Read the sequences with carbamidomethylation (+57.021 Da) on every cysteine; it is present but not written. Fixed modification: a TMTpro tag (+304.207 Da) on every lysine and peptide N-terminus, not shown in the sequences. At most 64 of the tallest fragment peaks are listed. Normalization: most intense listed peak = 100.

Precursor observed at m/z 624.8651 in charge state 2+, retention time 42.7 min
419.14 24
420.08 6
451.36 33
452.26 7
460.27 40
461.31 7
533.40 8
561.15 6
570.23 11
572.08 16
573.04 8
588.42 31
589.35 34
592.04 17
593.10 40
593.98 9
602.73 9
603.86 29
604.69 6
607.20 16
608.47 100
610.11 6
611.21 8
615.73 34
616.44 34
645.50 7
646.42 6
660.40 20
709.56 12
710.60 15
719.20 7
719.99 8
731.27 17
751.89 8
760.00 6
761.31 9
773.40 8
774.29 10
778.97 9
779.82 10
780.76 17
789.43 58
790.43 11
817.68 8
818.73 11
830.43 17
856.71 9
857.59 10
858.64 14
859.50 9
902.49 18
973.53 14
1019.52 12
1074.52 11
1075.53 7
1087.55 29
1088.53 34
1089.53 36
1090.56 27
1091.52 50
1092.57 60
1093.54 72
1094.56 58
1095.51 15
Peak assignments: [(460.27, "y4+"), (773.40, "y7+"), (830.43, "y8+"), (419.14, "b1+"), (789.43, "b5+"), (902.49, "b6+"), (973.53, "b7+"), (1074.52, "b8+"), (589.35, "y5+ or b3+"), (660.40, "y6+ or b4+"), (615.73, "p-H2O++"), (420.08, "b1+ isotope"), (461.31, "y4+ isotope"), (790.43, "b5+ isotope"), (1075.53, "b8+ isotope")]
Leading candidate: NGIAELATR, near certain
Modifications: only the fixed ones
Precursor mass error: -0.2 ppm
Backbone bonds with an ion: 6 of 8
Protein match: Rod cGMP-specific 3',5'-cyclic phosphodiesterase subunit alpha (PDE6A, P16499)
Position in protein: 103-111
Precursor neutral mass: 1247.716 Da

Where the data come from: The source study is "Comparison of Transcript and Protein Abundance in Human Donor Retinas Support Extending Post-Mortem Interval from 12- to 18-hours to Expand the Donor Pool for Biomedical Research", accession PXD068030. Derived from Homo sapiens. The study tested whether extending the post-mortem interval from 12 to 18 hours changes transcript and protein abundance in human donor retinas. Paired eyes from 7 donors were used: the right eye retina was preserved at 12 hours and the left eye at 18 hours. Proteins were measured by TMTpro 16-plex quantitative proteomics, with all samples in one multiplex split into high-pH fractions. Sample conditions: material: retina (macular punch inferior to fovea); mixed in multiplex: post-mortem interval 12 h and 18 h, 7 donors; fraction: high pH fraction 22% acetonitrile. The digesting enzyme was trypsin. Note that the data were acquired on Orbitrap Eclipse with CID fragmentation. Fragment m/z values are accurate only to about 0.5.